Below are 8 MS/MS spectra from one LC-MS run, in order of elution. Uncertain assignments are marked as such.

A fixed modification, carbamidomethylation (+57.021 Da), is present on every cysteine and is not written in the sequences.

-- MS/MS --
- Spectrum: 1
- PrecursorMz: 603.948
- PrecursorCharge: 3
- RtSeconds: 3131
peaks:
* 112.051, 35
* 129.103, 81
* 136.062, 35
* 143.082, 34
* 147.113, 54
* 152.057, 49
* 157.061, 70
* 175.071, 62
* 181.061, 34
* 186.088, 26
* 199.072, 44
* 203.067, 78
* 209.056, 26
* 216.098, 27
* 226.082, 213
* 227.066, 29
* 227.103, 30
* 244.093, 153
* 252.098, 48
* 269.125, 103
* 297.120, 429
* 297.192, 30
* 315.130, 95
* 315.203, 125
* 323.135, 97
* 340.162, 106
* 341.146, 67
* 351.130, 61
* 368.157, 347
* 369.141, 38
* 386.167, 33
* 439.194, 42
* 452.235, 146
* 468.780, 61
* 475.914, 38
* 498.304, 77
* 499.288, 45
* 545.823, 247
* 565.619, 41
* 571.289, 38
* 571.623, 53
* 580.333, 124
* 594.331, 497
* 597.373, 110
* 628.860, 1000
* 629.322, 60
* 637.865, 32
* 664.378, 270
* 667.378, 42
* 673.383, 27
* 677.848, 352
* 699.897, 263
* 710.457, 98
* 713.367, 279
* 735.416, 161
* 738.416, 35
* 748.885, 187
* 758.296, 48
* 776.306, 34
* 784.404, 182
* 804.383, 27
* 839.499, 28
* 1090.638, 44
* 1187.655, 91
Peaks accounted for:
y1-H2O	129.103
y1	147.113
a2	175.071
b2	203.067
y8^2+	468.780
y4	498.304
parent-H3PO4^3+	571.289
parent-H3PO4^3+ isotope	571.623
y5	597.373
y6	710.457
b8-H3PO4	776.306
y14^2+	804.383
y7	839.499
Best hit: SDDSKSSS(+79.97)PELVTHLK, tentative, 45% / SDDS(+79.97)KSSSPELVTHLK, doubtful, 15% / SDDSKSS(+79.97)SPELVTHLK, doubtful, 15% / SDDSKS(+79.97)SSPELVTHLK, doubtful, 15%
The doubt is over which residue is modified.
From protein: Rho GTPase-activating protein 1 (ARHGAP1, Q07960)
Measured neutral mass: 1808.822 Da

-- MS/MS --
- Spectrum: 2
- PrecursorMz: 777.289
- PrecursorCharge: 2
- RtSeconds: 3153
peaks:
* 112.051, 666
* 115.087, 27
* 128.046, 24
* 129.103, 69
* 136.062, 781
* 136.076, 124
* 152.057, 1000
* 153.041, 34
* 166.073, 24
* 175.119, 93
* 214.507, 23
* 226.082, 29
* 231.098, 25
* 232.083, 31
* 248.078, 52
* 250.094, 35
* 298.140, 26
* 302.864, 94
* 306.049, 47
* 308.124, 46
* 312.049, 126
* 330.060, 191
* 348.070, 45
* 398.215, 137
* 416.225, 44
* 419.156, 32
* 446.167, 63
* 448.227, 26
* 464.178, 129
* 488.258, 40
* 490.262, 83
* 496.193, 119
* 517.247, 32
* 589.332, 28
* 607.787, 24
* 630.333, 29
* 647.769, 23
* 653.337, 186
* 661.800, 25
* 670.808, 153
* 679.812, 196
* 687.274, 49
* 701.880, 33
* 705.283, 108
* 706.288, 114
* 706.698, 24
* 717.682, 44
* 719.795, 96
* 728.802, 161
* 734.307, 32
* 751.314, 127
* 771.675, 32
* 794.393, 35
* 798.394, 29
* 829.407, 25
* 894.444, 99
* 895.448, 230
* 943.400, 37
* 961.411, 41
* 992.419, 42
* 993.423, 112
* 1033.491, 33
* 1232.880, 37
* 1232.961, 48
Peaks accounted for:
immonium Y	136.076
y1	175.119
b3	308.124
y4-H3PO4	398.215
b5-H3PO4	464.178
y4	496.193
y7-H3PO4	653.337
b8-H3PO4	705.283
y7	751.314
y10-H3PO4	894.444
y10	992.419
Best hit: SGYS(+79.97)SPGSPGTPGS(+79.97)R, tentative, 45% / SGYSS(+79.97)PGSPGTPGS(+79.97)R, doubtful, 30% / SGYS(+79.97)SPGSPGT(+79.97)PGSR, doubtful, 10% / SGYSS(+79.97)PGSPGT(+79.97)PGSR, doubtful, 5%
The doubt is over which residue is modified.
From protein: Microtubule-associated protein tau (MAPT, P10636)
Measured neutral mass: 1552.563 Da

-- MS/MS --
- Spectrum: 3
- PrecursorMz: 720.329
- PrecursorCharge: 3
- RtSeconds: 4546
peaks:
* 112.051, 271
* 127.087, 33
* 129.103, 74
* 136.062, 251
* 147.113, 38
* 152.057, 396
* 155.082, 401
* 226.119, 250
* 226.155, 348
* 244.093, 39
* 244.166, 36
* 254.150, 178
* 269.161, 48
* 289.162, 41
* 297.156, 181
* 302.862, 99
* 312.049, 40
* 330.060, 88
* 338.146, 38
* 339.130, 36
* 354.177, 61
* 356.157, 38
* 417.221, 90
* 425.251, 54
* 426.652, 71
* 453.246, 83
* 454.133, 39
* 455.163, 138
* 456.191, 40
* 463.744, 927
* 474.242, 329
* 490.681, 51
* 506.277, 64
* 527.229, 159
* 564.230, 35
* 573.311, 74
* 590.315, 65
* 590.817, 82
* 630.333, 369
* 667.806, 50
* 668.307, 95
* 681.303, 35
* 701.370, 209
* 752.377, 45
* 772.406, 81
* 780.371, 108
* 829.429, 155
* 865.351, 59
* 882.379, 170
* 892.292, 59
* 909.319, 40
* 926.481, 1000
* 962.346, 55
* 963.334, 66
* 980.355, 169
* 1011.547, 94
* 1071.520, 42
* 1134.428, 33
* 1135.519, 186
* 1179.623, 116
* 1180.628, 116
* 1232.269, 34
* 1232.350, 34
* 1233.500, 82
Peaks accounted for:
PG-CO internal	127.087
PG internal	155.082
GAP internal	226.119
PGV internal	254.150
y3	289.162
PGAA internal	297.156
PGAAG internal	354.177
b4-H3PO4	356.157
y5	417.221
PGAAGV internal	453.246
b4	454.133
PPGM(+15.99)G internal	456.191
y12^2+	463.744
y6	474.242
PPGM(+15.99)GA internal	527.229
y7	573.311
y15^2+	590.315
y15^2+ isotope	590.817
y8	630.333
y9	701.370
y10	772.406
y11	829.429
b10-H3PO4	882.379
b9-NH3	892.292
b9	909.319
y12	926.481
b10-H2O	962.346
b10-NH3	963.334
b10	980.355
b12	1134.428
b13-H3PO4	1135.519
y15	1179.623
y15 isotope	1180.628
b13	1233.500
Best hit: QSGT(+79.97)PPGM(+15.99)GAPGVPGAAGVGGAGGR, leaning, 70% / QS(+79.97)GTPPGM(+15.99)GAPGVPGAAGVGGAGGR, doubtful, 30%
The doubt is over which residue is modified.
From protein: RAB11-binding protein RELCH (RELCH, Q9P260)
Measured neutral mass: 2157.965 Da

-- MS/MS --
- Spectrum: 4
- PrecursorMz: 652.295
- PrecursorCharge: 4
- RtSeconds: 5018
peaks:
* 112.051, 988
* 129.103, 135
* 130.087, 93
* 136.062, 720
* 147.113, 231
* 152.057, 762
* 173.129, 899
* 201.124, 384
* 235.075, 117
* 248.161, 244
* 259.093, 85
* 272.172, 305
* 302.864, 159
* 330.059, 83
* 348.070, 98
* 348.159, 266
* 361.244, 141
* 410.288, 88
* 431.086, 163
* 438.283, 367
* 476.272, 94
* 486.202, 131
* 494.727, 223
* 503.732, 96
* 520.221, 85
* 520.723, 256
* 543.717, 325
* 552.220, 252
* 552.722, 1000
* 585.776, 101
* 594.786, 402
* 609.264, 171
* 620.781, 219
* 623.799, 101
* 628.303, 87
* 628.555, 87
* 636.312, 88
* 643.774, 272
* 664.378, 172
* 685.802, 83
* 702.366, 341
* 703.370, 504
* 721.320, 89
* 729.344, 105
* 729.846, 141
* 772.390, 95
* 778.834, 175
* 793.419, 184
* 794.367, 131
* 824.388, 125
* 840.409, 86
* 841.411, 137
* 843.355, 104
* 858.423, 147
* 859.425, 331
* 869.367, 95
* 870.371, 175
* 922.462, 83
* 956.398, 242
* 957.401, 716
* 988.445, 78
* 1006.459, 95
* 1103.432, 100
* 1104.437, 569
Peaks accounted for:
y2	272.172
a4	410.288
b4	438.283
y11-H3PO4^2+	636.312
b6	664.378
y13-H3PO4^2+	729.344
y13-H3PO4^2+ isotope	729.846
b7	793.419
b8	922.462
Best hit: RPLAPEEEEDAGCRDLESLS(+79.97)PR, tentative, 60% / RPLAPEEEEDAGCRDLES(+79.97)LSPR, doubtful, 30%
The doubt is over which residue is modified.
From protein: Protein FAM131B (FAM131B, Q86XD5)
Measured neutral mass: 2605.151 Da

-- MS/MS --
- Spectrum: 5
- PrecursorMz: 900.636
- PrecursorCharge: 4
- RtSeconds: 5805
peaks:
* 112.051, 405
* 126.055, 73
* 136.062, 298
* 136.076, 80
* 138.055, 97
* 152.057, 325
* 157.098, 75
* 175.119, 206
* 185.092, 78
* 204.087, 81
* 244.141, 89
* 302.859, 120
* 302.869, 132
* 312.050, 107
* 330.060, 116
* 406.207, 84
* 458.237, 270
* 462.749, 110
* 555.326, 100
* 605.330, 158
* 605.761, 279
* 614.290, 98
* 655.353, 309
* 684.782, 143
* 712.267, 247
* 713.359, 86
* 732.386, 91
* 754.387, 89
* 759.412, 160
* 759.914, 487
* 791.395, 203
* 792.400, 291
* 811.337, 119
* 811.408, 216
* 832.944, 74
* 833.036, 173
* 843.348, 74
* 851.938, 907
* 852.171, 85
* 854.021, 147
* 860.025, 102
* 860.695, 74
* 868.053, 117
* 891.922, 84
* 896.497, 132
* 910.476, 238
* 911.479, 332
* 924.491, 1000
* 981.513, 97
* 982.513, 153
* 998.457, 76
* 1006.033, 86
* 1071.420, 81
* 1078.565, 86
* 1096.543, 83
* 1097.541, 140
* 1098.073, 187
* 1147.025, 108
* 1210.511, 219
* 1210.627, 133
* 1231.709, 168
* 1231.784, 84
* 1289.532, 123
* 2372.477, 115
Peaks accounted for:
y1	175.119
b9^2+	406.207
y4	458.237
b10^2+	462.749
y12^2+	605.761
y6-H3PO4	614.290
y6	712.267
y7-H3PO4	713.359
b8	754.387
y7	811.337
b9	811.408
a10	896.497
b10	924.491
b12	1078.565
y12	1210.511
y27-H3PO4^2+	1289.532
Best hit: SAGRPDAVGLPGPGGSEDTASDVS(+79.97)EPSGSAVSS(+79.97)PGER, doubtful, 20% / SAGRPDAVGLPGPGGSEDTAS(+79.97)DVSEPSGSAVSS(+79.97)PGER, doubtful, 20% / SAGRPDAVGLPGPGGS(+79.97)EDTASDVSEPSGSAVSS(+79.97)PGER, doubtful, 15% / SAGRPDAVGLPGPGGSEDT(+79.97)ASDVSEPSGSAVSS(+79.97)PGER, doubtful, 10% / other, doubtful, 35%
The doubt is over which residue is modified.
Measured neutral mass: 3598.515 Da

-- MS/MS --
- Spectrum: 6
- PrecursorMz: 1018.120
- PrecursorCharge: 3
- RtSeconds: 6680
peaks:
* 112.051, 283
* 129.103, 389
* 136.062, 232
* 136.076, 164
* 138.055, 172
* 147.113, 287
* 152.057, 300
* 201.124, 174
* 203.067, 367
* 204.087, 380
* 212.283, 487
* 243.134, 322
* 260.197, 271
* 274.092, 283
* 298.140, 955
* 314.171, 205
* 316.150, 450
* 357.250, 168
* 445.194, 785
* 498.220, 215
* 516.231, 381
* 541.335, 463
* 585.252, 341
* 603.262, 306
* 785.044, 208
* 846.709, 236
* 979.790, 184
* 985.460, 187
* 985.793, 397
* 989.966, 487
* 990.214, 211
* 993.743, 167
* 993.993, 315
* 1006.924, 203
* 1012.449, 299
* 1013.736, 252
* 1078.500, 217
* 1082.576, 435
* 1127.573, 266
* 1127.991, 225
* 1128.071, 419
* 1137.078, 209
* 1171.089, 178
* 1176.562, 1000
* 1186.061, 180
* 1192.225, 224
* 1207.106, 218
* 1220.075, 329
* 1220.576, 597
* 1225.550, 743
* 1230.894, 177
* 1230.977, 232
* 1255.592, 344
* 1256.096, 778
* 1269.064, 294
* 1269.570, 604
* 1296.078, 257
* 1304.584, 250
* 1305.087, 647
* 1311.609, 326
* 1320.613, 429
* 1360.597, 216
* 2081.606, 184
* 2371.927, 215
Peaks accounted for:
y1-H2O	129.103
y1	147.113
SL internal	201.124
b2	203.067
LE internal	243.134
y2	260.197
b3-H2O	298.140
LEA internal	314.171
b3	316.150
y3	357.250
b4	445.194
b5-H2O	498.220
b5	516.231
y5	541.335
b6-H2O	585.252
b6	603.262
parent-H3PO4^3+	985.460
parent-H3PO4^3+ isotope	985.793
parent-NH3^3+	1012.449
y19-H3PO4^2+	1078.500
y10	1082.576
y21-H3PO4^2+	1176.562
y22-H3PO4^2+	1220.075
y22-H3PO4^2+ isotope	1220.576
y21^2+	1225.550
y23-H3PO4^2+	1255.592
y23-H3PO4^2+ isotope	1256.096
y22^2+	1269.064
y22^2+ isotope	1269.570
y23-NH3^2+	1296.078
y23^2+	1304.584
y23^2+ isotope	1305.087
y24-NH3^2+	1360.597
Best hit: DSLEASPVLEDNSS(+79.97)HKT(+79.97)PDSLEPSPLK, tentative, 40% / DSLEASPVLEDNS(+79.97)SHKT(+79.97)PDSLEPSPLK, doubtful, 35% / DSLEASPVLEDNS(+79.97)S(+79.97)HKTPDSLEPSPLK, doubtful, 10%
The doubt is over which residue is modified.
From protein: Ankyrin-2 (ANK2, Q01484)
Measured neutral mass: 3051.338 Da

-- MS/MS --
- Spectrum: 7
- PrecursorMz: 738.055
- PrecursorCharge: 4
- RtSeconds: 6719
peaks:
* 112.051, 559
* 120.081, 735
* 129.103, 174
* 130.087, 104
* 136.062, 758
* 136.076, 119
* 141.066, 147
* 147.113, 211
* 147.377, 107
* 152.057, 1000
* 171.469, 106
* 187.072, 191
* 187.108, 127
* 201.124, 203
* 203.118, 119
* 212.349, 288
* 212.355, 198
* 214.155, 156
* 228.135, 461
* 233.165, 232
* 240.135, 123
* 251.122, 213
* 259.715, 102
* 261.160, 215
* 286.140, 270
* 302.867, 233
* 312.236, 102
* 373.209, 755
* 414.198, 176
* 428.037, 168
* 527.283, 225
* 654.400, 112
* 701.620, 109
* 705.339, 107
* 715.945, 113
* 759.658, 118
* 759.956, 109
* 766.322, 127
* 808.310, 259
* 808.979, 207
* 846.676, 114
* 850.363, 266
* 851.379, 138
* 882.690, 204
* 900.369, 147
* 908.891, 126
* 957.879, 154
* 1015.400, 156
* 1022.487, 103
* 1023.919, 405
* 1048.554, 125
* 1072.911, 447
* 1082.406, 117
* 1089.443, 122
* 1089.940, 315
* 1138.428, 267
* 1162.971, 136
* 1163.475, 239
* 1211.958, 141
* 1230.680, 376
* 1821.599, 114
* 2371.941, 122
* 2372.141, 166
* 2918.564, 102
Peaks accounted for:
immonium F	120.081
y1-H2O	129.103
y1-NH3	130.087
immonium Y	136.076
y1	147.113
b2	187.072
y3^2+	187.108
b3	286.140
y3	373.209
b4	414.198
b5	527.283
y13-H2O^2+	766.322
y20^3+	808.310
y7	851.379
y15^2+	900.369
y16-H3PO4^2+	908.891
y16^2+	957.879
y17^2+	1015.400
y18-H3PO4^2+	1023.919
y18^2+	1072.911
y19-H3PO4^2+	1089.443
y19^2+	1138.428
y20-H3PO4^2+	1162.971
y20-H3PO4^2+ isotope	1163.475
y20^2+	1211.958
Best hit: ADVQLFMDDDSYSHHS(+79.97)GLEYADPEK, tentative, 50% / ADVQLFMDDDSYS(+79.97)HHSGLEYADPEK, doubtful, 30% / ADVQLFMDDDS(+79.97)YSHHSGLEYADPEK, doubtful, 20%
The doubt is over which residue is modified.
From protein: Caveolin-2 (CAV2, P51636)
Measured neutral mass: 2948.191 Da

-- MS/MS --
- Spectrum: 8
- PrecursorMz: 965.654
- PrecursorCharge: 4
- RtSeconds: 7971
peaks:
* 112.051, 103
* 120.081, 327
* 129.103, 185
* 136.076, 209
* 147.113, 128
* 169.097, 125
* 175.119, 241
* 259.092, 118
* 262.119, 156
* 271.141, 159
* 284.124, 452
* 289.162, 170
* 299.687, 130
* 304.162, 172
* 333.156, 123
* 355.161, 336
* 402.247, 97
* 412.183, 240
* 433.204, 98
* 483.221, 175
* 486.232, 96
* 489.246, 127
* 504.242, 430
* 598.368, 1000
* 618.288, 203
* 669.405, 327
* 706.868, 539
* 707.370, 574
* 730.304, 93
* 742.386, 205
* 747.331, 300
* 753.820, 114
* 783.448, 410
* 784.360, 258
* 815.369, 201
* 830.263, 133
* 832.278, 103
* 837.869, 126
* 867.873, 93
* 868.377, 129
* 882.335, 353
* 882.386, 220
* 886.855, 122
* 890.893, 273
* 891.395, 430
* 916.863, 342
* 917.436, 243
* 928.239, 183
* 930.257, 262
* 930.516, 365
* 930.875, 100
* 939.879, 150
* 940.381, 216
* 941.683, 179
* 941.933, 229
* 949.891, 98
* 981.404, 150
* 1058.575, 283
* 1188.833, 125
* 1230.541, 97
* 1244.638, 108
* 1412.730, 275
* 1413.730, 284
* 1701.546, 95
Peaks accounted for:
immonium F	120.081
a2	129.103
y1	175.119
b3	271.141
PAD internal	284.124
y2	289.162
y5^2+	299.687
NFA internal	333.156
APAD internal	355.161
y3	402.247
PADAG internal	412.183
PADAGA internal	483.221
b5	489.246
y5	598.368
b6	618.288
y6	669.405
y14^2+	706.868
y14^2+ isotope	707.370
b7-NH3	730.304
y15^2+	742.386
b7	747.331
y7	783.448
y8	930.516
y10	1058.575
y12	1244.638
y14	1412.730
y14 isotope	1413.730
Best hit: GVNFAEEPM(+15.99)QS(+79.97)DSEDGEEEEAAPADAGAFNAPVINR, tentative, 45% / GVNFAEEPM(+15.99)QSDS(+79.97)EDGEEEEAAPADAGAFNAPVINR, tentative, 40%
The doubt is over which residue is modified.
From protein: cAMP-dependent protein kinase type II-beta regulatory subunit (PRKAR2B, P31323)
Measured neutral mass: 3858.587 Da

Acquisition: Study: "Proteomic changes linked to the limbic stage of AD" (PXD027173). The sample comes from Homo sapiens. The sample: material: brain tissue, entorhinal cortex; clinical group: Alzheimer's disease (Braak stage III-IV); extract: Fe(III)-IMAC phosphopeptide enrichment. Cleavage enzyme: trypsin. Note that the data were acquired on Q Exactive HF with HCD fragmentation.